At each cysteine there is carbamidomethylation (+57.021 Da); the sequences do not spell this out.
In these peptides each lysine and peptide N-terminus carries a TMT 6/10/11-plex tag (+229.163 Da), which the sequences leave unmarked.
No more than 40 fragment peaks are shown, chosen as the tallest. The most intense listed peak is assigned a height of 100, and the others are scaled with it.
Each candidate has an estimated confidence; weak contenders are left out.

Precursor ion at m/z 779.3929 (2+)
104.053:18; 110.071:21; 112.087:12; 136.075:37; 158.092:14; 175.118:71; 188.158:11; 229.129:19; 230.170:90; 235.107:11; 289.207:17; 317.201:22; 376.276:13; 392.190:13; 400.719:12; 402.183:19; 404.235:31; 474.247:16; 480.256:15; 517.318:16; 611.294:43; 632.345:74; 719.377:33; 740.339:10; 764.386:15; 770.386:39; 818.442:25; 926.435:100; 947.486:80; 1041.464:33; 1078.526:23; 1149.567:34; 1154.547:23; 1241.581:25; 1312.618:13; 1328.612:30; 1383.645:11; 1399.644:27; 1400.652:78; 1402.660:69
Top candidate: SSLDSVEMAYAR
Confidence in the match: very strong
Formula: C63[13C]4H109N16[15N]O23S; Monoisotopic mass: 1556.7707 Da; Error: +0.3 ppm; Matched intensity: 75%; Bond coverage: 11 of 11; Precursor neutral mass: 1556.771 Da; Order taken from the database: none
Ions assigned: 926.435 y_8, 230.170 tag ion, 947.486 b_7, 632.345 b_4, 175.118 y_1, 611.294 y_5, 770.386 precursor-H2O 2+, 136.075 immonium Y, 1149.567 b_9, 1041.464 y_9, 719.377 b_5, 404.235 b_2, 1241.581 y_11, 818.442 b_6, 1078.526 b_8, 1154.547 y_10, 317.201 b_1, 229.129 y_2-NH3, 104.053 immonium M, 289.207 a_1, 517.318 b_3, 480.256 y_4, 158.092 y_1-NH3, 392.190 y_3-NH3, 1312.618 b_10, 112.087 immonium R-NH3, 235.107 internal-AY, 740.339 y_6

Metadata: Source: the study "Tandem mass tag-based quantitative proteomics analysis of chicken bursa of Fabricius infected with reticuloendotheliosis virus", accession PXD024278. The sample comes from Gallus gallus. Conditions of this sample: strain: specific-pathogen-free chicken; material: bursa of Fabricius; fraction: 8. Enzyme used for proteolysis: trypsin. Instrument: Q Exactive Plus; fragmentation: HCD.